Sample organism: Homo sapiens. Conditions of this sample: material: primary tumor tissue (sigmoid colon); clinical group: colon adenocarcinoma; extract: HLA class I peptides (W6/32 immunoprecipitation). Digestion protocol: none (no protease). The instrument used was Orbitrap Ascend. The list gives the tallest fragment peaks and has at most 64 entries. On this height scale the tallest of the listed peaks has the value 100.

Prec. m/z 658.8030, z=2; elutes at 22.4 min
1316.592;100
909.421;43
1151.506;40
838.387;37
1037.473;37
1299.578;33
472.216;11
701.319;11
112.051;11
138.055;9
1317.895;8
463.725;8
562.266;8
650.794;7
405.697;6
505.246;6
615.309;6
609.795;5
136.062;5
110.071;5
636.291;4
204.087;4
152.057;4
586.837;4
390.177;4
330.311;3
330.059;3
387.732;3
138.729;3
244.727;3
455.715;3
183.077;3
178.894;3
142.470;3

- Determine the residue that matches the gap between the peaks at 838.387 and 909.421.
  They sit 71.034 apart, and that matches alanine (A) (residue mass 71.037).

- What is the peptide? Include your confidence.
  READQTHAQNF, confident

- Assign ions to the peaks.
  1316.59	precursor
909.42	b8
1151.51	b10
838.39	b7
1037.47	b9
472.22	b4
701.32	b6
110.07	imm(H)
390.18	y3-18

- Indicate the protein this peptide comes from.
  Transmembrane protein 201 (TMEM201, Q5SNT2), residues 194 to 204.

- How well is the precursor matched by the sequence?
  Computed m/z 658.8025, giving +0.7 ppm error.